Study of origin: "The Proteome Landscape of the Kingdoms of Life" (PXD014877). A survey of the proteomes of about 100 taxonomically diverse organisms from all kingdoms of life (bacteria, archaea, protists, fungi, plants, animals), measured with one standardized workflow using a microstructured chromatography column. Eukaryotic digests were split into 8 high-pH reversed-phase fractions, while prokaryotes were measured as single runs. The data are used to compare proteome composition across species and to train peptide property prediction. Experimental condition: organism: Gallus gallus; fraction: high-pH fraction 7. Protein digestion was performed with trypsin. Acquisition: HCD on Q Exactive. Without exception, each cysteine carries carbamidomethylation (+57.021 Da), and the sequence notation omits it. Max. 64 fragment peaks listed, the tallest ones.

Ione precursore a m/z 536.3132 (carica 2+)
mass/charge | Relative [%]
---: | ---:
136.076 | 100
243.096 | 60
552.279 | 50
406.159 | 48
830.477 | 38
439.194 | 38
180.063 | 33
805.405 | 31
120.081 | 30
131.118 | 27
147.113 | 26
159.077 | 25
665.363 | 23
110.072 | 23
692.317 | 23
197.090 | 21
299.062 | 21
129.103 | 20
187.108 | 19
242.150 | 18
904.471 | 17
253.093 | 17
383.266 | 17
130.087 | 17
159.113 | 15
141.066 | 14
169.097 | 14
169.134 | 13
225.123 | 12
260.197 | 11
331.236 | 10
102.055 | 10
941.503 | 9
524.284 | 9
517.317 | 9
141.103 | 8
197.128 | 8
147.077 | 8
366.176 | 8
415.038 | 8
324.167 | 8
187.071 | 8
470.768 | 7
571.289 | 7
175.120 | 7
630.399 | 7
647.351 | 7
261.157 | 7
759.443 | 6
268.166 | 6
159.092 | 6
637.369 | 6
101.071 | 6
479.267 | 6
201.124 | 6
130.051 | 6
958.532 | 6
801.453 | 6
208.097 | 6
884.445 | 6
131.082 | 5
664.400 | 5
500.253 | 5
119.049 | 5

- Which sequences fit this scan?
  #1 LQAEIWALK: 99%

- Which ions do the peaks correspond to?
  101.07 is immonium Q, 102.06 is immonium E, 129.10 is y1-H2O, 130.09 is y1-NH3, 147.11 is y1, 159.09 is immonium W, 225.12 is b2-NH3, 242.15 is b2, 260.20 is y2, 331.24 is y3, 470.77 is y8-H2O++, 517.32 is y4, 630.40 is y5, 759.44 is y6, 830.48 is y7, 941.50 is y8-NH3, 958.53 is y8